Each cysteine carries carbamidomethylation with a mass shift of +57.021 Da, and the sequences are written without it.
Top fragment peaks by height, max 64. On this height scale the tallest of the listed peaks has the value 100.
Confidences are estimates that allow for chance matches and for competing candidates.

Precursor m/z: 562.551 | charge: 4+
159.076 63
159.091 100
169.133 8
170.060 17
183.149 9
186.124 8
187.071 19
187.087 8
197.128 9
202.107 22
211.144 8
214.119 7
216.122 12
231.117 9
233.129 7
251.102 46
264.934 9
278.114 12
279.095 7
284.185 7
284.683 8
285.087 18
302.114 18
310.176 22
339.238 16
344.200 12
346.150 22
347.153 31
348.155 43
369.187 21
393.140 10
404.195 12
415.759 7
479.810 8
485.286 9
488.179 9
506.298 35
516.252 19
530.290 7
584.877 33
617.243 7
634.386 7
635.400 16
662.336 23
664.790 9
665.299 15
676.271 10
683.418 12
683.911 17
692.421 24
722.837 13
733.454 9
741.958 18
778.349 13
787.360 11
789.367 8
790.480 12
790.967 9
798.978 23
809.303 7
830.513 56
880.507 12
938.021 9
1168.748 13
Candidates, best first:
* DAWDYNVNTPLKPVKPVYK, 0.99
PTMs: none
Intensity explained: 56%
Bond coverage: 14 of 18
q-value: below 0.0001
Protein: Uncharacterized protein (Esi_0037_0121, D8LLR3)
Position in protein: 152-170
Taxon: Ectocarpus siliculosus
Measured neutral mass: 2246.175 Da
Identified fragments: a2 at 159.08; Imm-W at 159.09; int PV-CO at 169.13; int PL-CO at 183.15; int NV-CO at 186.12; b2 at 187.07; int PV at 197.13; int PL at 211.14; int NV at 214.12; int YN at 278.11; int WD at 302.11; y2 at 310.18; int PLK at 339.24; int DYN at 393.14; y7^2 at 415.76; y8^2 at 479.81; b4 at 488.18; y4 at 506.30; y10^2 at 584.88; y5 at 634.39; y11^2 at 635.40; y12-H2O^2 at 683.42; y12-NH3^2 at 683.91; y12^2 at 692.42; y6 at 733.45; y13^2 at 741.96; y14^2 at 798.98; y7 at 830.51; y15^2 at 880.51; y16^2 at 938.02; y10 at 1168.75

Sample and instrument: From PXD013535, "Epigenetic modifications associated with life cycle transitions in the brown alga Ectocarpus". organism=Ectocarpus siliculosus. Sample details: strain: Ec32; material: histones from isolated nuclei; extract: acid-extracted histones, SDS-PAGE gel band, protease digest. Proteins were cut into peptides with trypsin. Peptides were fragmented with HCD and the spectra were recorded on Q Exactive HF-X.